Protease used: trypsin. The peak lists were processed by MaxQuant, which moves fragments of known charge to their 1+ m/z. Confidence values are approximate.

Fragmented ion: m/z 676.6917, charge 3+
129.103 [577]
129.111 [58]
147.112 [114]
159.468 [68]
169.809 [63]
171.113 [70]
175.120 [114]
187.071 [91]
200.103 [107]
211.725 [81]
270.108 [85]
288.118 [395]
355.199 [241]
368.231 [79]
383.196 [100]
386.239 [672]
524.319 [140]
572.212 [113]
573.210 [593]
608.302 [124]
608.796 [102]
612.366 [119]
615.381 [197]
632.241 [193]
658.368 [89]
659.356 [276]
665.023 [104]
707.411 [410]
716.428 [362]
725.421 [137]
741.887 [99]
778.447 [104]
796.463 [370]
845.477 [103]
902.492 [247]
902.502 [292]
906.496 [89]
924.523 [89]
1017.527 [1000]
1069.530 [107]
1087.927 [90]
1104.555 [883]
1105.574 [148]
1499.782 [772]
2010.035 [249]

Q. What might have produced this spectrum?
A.
1) EGTLKPVAQSN[+0.9840]GETTKPAAK	very high

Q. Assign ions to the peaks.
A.
147.11,y1
386.24,y4
615.38,y6
716.43,y7
845.48,y8
902.49,y9
1017.53,y10
1104.56,y11
1499.78,y15
187.07,b2
288.12,b3
725.42,b7
796.46,b8
924.52,b9
129.10,y1-H2O
368.23,y4-H2O
608.30,y12-NH3^2
741.89,y15-NH3^2
270.11,b3-H2O
383.20,b4-H2O
707.41,b7-H2O
778.45,b8-H2O
906.50,b9-H2O
171.11,int(VA)
200.10,int(AQ)